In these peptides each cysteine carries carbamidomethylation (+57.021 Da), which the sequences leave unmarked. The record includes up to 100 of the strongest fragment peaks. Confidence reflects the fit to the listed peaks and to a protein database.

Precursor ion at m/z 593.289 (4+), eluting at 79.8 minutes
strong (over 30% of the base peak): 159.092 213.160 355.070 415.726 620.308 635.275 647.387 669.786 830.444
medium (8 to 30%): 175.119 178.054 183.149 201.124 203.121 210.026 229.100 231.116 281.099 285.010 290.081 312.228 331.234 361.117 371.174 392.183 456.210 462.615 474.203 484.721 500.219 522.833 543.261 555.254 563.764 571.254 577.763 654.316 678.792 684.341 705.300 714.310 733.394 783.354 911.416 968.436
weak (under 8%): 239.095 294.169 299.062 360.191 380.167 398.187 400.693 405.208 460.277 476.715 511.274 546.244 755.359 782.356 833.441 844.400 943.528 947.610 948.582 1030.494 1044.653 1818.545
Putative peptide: HRTCVEQGWDSALPICEALK
Probability correct: 0.99
Mods: only the fixed ones
Chemical formula: C101H160N30O32S2
Theoretical neutral mass: 2369.1256 Da
Backbone bonds with an ion: 14 of 19
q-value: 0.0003
Explained peaks: {"159.092": "immonium W", "290.081": "int(CE)", "294.169": "b2", "331.234": "y3", "361.117": "int(CEA)", "371.174": "int(PIC)", "392.183": "b6++", "415.726": "y7++", "456.210": "b7++", "460.277": "y4", "474.203": "int(ICEA)", "484.721": "b8++", "500.219": "int(PICE)", "571.254": "int(PICEA)", "577.763": "b9++", "620.308": "y5", "635.275": "b10++", "654.316": "b5", "669.786": "b11-H2O++", "678.792": "b11++", "684.341": "int(PICEAL)", "705.300": "b12-H2O++", "714.310": "b12++", "733.394": "y6", "755.359": "a6", "783.354": "b6", "830.444": "y7", "911.416": "b7", "943.528": "y8", "968.436": "b8"}

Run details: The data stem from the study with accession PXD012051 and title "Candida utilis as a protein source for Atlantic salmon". The sample was taken from Salmo salar. For digestion, trypsin was used. Analysis was carried out on Q Exactive.